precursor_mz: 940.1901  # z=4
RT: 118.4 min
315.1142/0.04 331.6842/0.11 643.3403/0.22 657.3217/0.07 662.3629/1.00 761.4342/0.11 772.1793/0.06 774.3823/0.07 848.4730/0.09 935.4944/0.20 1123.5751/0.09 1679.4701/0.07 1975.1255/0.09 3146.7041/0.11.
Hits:
#1 TLVYC[+57.0215]SEGSPEGFNPQLFTSGTTYDASSVPIYNR [toss-up]
Fragment assignments:
| m/z | ion |
|---|---|
| 662.3629 | y5 |
| 935.4944 | y8 |
| 331.6842 | y5^2 |
| 761.4342 | y6 |
| 848.4730 | y7 |

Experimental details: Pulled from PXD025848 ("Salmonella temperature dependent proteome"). The sample analysed here came from Salmonella enterica subsp. enterica serovar Typhimurium str. 14028S. Experimental condition: strain: 14028s (NCTC 12023); genotype: wild type; material: whole cell lysate; treatment: growth temperature 20 °C; medium: LB medium. Digestion: trypsin. Instrument used: Q Exactive.